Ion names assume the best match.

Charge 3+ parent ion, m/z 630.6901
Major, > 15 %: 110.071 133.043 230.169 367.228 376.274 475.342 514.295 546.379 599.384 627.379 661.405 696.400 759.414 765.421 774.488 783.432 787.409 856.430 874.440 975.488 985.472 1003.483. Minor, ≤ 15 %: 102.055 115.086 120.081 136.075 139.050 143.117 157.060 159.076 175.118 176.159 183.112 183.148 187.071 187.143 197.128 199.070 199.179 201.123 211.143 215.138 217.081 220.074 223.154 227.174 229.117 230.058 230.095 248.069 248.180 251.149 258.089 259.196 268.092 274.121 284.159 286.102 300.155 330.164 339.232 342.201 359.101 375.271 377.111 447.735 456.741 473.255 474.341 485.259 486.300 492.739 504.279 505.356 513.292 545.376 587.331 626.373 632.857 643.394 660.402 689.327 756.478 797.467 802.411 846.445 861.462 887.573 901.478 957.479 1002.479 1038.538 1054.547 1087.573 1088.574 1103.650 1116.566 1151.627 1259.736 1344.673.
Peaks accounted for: 376.274 -> y1+, 475.342 -> y2+, 546.379 -> y3+, 661.405 -> y4+, 774.488 -> y5+, 887.573 -> y6+, 1103.650 -> y8+, 367.228 -> b1+, 514.295 -> b2+, 627.379 -> b3+, 787.409 -> b4+, 874.440 -> b5+, 1003.483 -> b6+, 1116.566 -> b7+, 1344.673 -> b9+, 643.394 -> y4-H2O+, 756.478 -> y5-H2O+, 856.430 -> b5-H2O+, 985.472 -> b6-H2O+, 339.232 -> a1+, 486.300 -> a2+, 599.384 -> a3+, 759.414 -> a4+, 846.445 -> a5+, 975.488 -> a6+, 1088.574 -> a7+, 159.076 -> internal-DA-CO, 187.071 -> internal-DA, 199.070 -> internal-SE-H2O, 199.179 -> internal-IL-CO, 201.123 -> internal-LD-CO, 217.081 -> internal-SE, 220.074 -> internal-C(+57.02)S-CO, 227.174 -> internal-IL, 229.117 -> internal-LD, 230.058 -> internal-C(+57.02)S-H2O, 248.069 -> internal-C(+57.02)S, 274.121 -> internal-IC(+57.02), 300.155 -> internal-LDA, 330.164 -> internal-SEI, 342.201 -> internal-ILD, 359.101 -> internal-C(+57.02)SE-H2O, 377.111 -> internal-C(+57.02)SE, 102.055 -> immonium E, 110.071 -> immonium H, 120.081 -> immonium F, 133.043 -> immonium C(cam), 230.169 -> intact tag
Best match: (+229.16)-HFIC(+57.02)SEILDAVK(+229.16)
Estimated confidence: almost certain
Could also be: none close
Modifications: a TMT 6/10/11-plex tag on the N-terminus, carbamidomethylation on C4 and a TMT 6/10/11-plex tag on K12; Monoisotopic mass: 1889.0487 Da; Precursor error: -0.1 ppm; Explained intensity: 81%; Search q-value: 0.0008; Protein's organism: Nematostella vectensis; Residues whose order the peaks leave open: none

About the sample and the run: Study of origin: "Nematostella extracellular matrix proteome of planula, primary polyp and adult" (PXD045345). Species sampled: Nematostella vectensis. Mesoglea decellularized with N-lauryl-sarcosinate and water washes; proteins solubilized in 1 M DTT at 90 °C, TCA precipitated, SP3 trypsin digestion, TMT10plex labelling pooled as TMT9plex, offline high pH RP fractionation, LC-MS/MS on Q Exactive. Conditions of this sample: material: decellularized mesoglea (extracellular matrix). Proteins were proteolysed with trypsin. Instrument | Q Exactive.